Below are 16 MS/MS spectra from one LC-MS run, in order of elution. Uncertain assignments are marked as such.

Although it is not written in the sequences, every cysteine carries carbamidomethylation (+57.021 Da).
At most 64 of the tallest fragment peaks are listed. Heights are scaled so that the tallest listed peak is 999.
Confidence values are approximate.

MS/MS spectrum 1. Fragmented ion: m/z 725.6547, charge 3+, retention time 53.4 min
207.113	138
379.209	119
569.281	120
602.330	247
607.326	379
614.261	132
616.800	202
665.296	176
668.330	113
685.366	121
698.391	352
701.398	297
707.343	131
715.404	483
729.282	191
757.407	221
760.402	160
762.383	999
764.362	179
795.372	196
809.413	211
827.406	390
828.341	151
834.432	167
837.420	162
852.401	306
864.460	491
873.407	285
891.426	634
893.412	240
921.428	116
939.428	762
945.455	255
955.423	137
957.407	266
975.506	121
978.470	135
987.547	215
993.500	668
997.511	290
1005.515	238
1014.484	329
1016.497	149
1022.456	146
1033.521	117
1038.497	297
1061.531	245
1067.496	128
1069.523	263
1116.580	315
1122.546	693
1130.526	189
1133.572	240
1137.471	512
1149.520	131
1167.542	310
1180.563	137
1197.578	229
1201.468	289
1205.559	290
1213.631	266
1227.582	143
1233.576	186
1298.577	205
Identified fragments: y7 715.404; y9 945.455; y10 1016.497; y11 1130.526; y12 1227.582
Peptide: QDDNKDMTPNADDPEAGLTK
Posterior probability: 0.90
Other contenders: none found

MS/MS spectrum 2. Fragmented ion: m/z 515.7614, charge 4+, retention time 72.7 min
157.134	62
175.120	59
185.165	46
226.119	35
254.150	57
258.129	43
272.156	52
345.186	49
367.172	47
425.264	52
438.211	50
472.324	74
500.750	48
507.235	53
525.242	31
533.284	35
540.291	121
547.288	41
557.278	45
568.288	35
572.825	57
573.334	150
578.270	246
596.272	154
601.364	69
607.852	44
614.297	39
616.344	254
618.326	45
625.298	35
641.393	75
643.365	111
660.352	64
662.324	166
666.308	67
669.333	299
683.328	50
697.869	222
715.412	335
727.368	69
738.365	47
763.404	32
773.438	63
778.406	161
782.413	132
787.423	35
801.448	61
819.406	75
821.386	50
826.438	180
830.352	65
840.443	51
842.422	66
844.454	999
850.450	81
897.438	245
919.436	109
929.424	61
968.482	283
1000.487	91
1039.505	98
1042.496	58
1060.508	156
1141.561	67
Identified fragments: y1 175.120; b4 367.172; y3 425.264; b5 438.211; b6-H2O 507.235; b6 525.242; y4 540.291; a7 568.288; b7-H2O 578.270; b7 596.272; y5 669.333; y6 782.413; b9 821.386; y7 897.438; y8 968.482; y9 1039.505
Peptide: ASHAASAPQVTAADIEDLHR
Posterior probability: 0.99
Other contenders: none found

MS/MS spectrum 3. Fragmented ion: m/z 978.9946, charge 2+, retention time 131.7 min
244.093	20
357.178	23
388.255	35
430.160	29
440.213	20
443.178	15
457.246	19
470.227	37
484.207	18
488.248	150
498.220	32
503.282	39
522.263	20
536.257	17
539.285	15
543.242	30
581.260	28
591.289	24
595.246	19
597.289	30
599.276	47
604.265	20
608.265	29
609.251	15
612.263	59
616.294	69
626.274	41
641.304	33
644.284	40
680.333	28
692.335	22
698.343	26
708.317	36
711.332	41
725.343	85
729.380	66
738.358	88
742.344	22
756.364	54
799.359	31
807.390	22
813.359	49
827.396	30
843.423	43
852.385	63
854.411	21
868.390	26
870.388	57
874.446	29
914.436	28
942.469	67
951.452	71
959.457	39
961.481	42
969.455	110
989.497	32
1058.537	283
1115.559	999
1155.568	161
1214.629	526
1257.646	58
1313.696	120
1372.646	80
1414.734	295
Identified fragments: internal EN 244.093; internal NEL 357.178; y4 388.255; b4 430.160; internal PSEE 443.178; y5 503.282; b5 543.242; a6 616.294; b6-H2O 626.274; b6 644.284; b7-H2O 725.343; y8 874.446; y9 961.481; y10 1058.537; y11 1115.559; y12 1214.629; y13 1313.696; y14 1414.734
Peptide: GENELTVVGPSEEIDAAVK
Posterior probability: 0.99
Other contenders: none found

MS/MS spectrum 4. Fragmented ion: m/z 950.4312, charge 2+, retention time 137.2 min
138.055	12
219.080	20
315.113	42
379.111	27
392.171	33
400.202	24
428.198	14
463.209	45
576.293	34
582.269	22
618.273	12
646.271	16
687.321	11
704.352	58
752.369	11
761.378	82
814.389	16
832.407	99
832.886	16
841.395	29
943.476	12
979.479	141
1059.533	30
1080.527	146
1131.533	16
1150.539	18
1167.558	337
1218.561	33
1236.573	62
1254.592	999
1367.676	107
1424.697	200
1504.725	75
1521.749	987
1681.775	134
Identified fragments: b2 219.080; b3-CH4SO 315.113; b3 379.111; y3 392.171; internal CPGI 428.198; y4 463.209; y5 576.293; b6-CH4SO 582.269; a6 618.273; b6 646.271; y6-NH3 687.321; y6 704.352; y14-H2O 2+ 752.369; y14 2+ 761.378; y7 832.407; y15-NH3 2+ 832.886; y15 2+ 841.395; y8 979.479; y9 1080.527; y10-NH3 1150.539; y10 1167.558; y11-H2O 1236.573; y11 1254.592; y12 1367.676; y13 1424.697; y14-NH3 1504.725; y14 1521.749; y15 1681.775
Peptide: AM(+15.99)CPGISSTFQQLAGCR
Posterior probability: 0.99
Other contenders: none found

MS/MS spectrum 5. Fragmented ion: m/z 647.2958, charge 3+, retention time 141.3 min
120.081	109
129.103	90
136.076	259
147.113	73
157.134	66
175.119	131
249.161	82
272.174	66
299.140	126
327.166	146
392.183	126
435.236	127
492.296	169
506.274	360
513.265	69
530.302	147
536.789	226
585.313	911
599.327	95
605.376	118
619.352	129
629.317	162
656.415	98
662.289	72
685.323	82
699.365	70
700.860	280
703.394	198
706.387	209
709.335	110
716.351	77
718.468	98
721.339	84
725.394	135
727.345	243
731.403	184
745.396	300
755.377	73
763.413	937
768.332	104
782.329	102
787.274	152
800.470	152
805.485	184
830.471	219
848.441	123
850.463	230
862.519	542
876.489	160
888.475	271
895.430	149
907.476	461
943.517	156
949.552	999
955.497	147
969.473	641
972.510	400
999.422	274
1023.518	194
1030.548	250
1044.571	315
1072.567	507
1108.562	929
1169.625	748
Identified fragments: immonium Y 136.076; y1 175.119; y2 272.174; y3 435.236; y4 506.274; y5 619.352; y6 706.387; y7-H2O 745.396; y7 763.413; b7 787.274; y8 876.489
Peptide: YGYGGCEYNLGSLAYPR
Posterior probability: 0.99
Other contenders: none found
Probably co-isolated: AISNGFMNLAVR (2+), giving y6 703.394; b7 721.339; y7 850.463; y10 1108.562

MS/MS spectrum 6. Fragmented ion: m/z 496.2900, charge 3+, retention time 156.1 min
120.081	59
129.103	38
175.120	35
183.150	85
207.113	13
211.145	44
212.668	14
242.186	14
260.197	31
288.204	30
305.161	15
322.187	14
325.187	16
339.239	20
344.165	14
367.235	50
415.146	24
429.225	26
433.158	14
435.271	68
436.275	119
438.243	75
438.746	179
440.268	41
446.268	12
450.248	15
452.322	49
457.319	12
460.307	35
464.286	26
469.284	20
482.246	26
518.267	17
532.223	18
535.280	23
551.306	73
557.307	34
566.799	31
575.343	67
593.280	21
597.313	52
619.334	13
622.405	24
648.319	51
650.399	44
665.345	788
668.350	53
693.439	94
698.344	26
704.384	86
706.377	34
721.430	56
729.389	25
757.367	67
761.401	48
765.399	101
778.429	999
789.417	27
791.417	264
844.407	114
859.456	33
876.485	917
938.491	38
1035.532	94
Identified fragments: immonium F 120.081; y1-H2O 129.103; b2 242.186; y2 260.197; b4 452.322; y4 460.307; y9 2+ 518.267; y10 2+ 566.799; y5 575.343; y6 704.384; y7 791.417; y8 938.491; y9 1035.532
Peptide: LKLPPFSEDTVLK
Posterior probability: 0.90
Other contenders: none found
Probably co-isolated: RPSVPLAPAFGAFR (3+), giving y1 175.120; y2 322.187; y4 450.248; y5 597.313; b6 650.399; y6 668.350

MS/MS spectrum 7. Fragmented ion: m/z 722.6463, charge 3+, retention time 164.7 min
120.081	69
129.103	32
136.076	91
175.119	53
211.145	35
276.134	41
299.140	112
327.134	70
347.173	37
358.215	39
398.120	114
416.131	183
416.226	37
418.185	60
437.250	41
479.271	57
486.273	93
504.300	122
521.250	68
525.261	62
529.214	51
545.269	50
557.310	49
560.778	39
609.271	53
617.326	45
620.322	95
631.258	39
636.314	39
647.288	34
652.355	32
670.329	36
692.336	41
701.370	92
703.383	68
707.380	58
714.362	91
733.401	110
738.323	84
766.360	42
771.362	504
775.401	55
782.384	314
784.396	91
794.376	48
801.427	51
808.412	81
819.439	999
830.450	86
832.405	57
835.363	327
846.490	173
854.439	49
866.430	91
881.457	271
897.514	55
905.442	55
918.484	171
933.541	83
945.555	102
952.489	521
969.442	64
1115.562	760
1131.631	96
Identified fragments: immonium F 120.081; immonium Y 136.076; y1 175.119; y4-CH4SO 416.226; y7 2+ 418.185; y5-CH4SO 545.269; y5 609.271; y7-CH4SO 771.362; y7 835.363
Peptide: LFYDEAMQDAFPEEGTM(+15.99)R
Posterior probability: 0.60
Other contenders: none found

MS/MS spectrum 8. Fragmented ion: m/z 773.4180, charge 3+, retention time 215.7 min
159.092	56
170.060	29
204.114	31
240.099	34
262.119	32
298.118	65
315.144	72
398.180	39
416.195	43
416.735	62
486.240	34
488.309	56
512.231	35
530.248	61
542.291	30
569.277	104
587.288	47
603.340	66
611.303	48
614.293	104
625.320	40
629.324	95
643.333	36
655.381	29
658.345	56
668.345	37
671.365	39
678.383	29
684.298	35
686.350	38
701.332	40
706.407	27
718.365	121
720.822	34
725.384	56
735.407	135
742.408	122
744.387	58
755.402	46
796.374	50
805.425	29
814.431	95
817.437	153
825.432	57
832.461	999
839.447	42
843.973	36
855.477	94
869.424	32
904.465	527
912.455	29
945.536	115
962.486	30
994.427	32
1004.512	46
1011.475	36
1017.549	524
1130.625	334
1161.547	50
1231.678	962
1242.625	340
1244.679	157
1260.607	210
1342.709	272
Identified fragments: b2-H2O 240.099; y8 2+ 416.735; internal PGSLM 486.240; b5-H2O 614.293; y6 678.383; b6-H2O 701.332; y7 735.407; y8 832.461; y16 2+ 843.973; y9 945.536; b11-H2O 1242.625; y12 1244.679; b11 1260.607
Peptide: EQFNISLNKGEIIPGSLMTVK
Posterior probability: 0.90
Other contenders: none found
Probably co-isolated: WQTLLSVDDLVEK (2+), giving b2 315.144; y4 488.309; y9 1017.549; y10 1130.625; y11 1231.678

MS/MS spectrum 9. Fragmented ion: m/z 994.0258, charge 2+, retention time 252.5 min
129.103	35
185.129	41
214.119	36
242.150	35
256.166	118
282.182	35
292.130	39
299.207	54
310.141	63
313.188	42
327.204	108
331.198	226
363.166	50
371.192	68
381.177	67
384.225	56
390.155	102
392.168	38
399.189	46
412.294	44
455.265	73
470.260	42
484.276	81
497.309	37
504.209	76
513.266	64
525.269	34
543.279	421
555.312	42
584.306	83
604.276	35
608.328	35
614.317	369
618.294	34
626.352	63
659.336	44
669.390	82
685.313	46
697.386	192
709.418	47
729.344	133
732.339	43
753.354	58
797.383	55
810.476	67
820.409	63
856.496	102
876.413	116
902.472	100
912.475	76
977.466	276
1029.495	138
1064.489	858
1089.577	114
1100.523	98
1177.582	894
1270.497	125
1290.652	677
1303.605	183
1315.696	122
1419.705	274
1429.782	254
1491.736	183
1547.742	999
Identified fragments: y1-H2O 129.103; b2 185.129; internal AAA 214.119; internal ALG 242.150; b3 256.166; a4 299.207; internal PDP 310.141; y3-H2O 313.188; b4 327.204; y3 331.198; internal LGAE 371.192; internal APDP 381.177; b6 497.309; y5-H2O 525.269; y5 543.279; y6 614.317; b8 697.386; y7 729.344; b9 810.476; y8 876.413; y9 977.466; y10 1064.489; y11 1177.582; y12 1290.652; y13 1419.705
Peptide: LAAALGAEIISTFDAPDPSK
Posterior probability: 0.99
Other contenders: none found

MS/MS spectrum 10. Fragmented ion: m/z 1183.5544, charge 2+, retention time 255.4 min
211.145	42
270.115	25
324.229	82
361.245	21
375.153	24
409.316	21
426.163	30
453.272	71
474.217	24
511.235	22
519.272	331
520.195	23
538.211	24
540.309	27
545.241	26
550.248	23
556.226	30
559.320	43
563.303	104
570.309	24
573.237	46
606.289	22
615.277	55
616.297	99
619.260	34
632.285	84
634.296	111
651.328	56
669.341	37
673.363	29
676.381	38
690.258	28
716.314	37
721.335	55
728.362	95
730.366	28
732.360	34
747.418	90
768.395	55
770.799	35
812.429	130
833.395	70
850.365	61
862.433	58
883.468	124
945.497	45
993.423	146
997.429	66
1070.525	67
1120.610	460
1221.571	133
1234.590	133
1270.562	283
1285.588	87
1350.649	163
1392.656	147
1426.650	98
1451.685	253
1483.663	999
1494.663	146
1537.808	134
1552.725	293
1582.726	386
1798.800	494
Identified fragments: y3 361.245; b5 474.217; y5 563.303; b6-H2O 619.260; y11-H2O 2+ 634.296; y6 676.381; b7-H2O 732.360; y7 747.418; b8-H2O 833.395; y8 862.433; y11 1285.588; y13-CH4SO 1451.685; y14-CH4SO 1552.725
Peptide: VTASDYLTTEEFM(+15.99)DAISDTLK
Posterior probability: 0.90
Other contenders: none found

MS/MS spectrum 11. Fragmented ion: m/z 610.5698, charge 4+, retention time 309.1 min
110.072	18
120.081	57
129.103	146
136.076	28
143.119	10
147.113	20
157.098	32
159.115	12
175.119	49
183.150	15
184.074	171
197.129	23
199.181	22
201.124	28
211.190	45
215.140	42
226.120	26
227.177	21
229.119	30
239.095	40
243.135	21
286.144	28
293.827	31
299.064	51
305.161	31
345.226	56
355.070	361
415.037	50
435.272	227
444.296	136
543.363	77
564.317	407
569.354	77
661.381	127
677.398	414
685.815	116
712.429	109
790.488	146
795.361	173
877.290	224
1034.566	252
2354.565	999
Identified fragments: immonium F 120.081; a2 129.103; b2 157.098; y1 175.119; b3 286.144; y2-NH3 305.161; y3 435.272; y4 564.317; y5 677.398; y6 790.488; y8 1034.566
Peptide: GVELDKLLDM(+15.99)KM(+15.99)EDLLELFR
Posterior probability: 0.90
Other contenders: none found

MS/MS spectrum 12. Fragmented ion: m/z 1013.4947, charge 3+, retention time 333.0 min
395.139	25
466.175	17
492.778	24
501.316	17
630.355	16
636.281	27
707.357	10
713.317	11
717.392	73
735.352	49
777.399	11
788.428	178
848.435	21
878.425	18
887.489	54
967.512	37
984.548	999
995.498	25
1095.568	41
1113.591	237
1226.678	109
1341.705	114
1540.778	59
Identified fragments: b3 395.139; b4 466.175; y9 2+ 492.778; y4 501.316; y5 630.355; b6 636.281; a7 707.357; y6 717.392; b7 735.352; y7 788.428; b8 848.435; y8 887.489; y9-NH3 967.512; y9 984.548; b9 995.498; y10 1113.591; y11 1226.678; y12 1341.705
Peptide: ACYALGVLFENMEAQDLEPVASEVVQR
Posterior probability: 0.99
Other contenders: none found

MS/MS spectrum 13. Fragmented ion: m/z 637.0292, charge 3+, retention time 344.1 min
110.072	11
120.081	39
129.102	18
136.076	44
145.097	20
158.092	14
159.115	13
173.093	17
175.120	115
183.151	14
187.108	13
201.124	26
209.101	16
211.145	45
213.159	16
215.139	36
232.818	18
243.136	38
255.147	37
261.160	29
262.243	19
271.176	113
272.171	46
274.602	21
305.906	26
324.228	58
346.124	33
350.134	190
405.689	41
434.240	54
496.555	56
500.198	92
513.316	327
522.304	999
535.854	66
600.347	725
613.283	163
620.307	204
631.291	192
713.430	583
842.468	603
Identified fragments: a2 145.097; y1-NH3 158.092; b2 173.093; y1 175.120; internal LP-CO 183.151; internal LS 201.124; internal LP 211.145; internal TL 215.139; internal LE 243.136; y2-NH3 255.147; y2 272.171; internal LPL 324.228; internal DET 346.124; b5-H2O 500.198; y5 513.316; y6 600.347; b6-H2O 613.283; b6 631.291; y7 713.430; y8 842.468
Peptide: TADETLPLLLELSGAIPR
Posterior probability: 0.90
Other contenders: none found

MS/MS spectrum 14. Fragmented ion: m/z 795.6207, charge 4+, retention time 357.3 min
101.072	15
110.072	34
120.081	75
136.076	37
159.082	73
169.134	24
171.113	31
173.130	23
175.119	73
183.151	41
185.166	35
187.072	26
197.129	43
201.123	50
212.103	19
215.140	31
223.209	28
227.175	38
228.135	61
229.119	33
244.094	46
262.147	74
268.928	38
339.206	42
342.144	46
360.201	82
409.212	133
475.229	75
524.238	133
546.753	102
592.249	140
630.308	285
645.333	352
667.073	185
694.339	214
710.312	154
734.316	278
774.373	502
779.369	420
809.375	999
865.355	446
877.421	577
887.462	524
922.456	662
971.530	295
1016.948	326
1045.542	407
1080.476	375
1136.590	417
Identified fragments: immonium Q 101.072; immonium H 110.072; immonium F 120.081; y3 409.212; y4 524.238; y6 694.339; b7 734.316; y7 809.375; b8 865.355; y8 922.456
Peptide: M(+15.99)KGQDASMLDASAVEHEVDQVLDAVDFDK
Posterior probability: 0.85
Other contenders: none found

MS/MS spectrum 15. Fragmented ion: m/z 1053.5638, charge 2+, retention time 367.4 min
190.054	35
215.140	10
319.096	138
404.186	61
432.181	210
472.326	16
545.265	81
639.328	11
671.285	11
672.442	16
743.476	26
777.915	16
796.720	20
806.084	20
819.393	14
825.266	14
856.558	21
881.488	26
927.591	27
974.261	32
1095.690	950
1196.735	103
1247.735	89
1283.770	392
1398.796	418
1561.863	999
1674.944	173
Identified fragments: b1 190.054; b2 319.096; a3 404.186; b3 432.181; y4 472.326; b4 545.265; y6 672.442; y7 743.476; y8 856.558; y11 1095.690; y12 1196.735; y13 1283.770; y14 1398.796; y15 1561.863; y16 1674.944
Peptide: (+42.01)-M(+15.99)ELIYDSTPAALATVLLAR
Posterior probability: 0.99
Other contenders: none found

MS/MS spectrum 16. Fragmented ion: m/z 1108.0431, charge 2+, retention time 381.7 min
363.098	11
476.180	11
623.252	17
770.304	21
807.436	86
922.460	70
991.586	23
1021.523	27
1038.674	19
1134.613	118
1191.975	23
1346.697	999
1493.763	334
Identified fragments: internal SDC 363.098; internal SDCL 476.180; y7 807.436; y8 922.460; y9 1021.523; y10 1134.613; y12 1346.697; y13 1493.763
Peptide: VFSDCLFPDLVDAFTEAIR
Posterior probability: 0.90
Other contenders: none found

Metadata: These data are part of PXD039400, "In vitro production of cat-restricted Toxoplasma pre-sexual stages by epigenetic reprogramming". Species in the dataset: Homo sapiens and Toxoplasma gondii RH. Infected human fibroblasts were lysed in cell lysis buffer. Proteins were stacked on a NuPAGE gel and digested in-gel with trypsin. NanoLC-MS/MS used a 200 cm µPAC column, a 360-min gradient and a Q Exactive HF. Conditions of this sample: strain: RH AP2XII-1 mAID / AP2XI-2 mAID; material: infected human foreskin fibroblast cells; genotype: AP2XII-1 and AP2XI-2 conditional double knockdown (auxin-inducible degron); treatment: indole-3-acetic acid (AP2 depletion); time: 48 h; medium: DMEM with 10% fetal bovine serum. Enzyme used for proteolysis: trypsin. The peptides were measured on Q Exactive HF.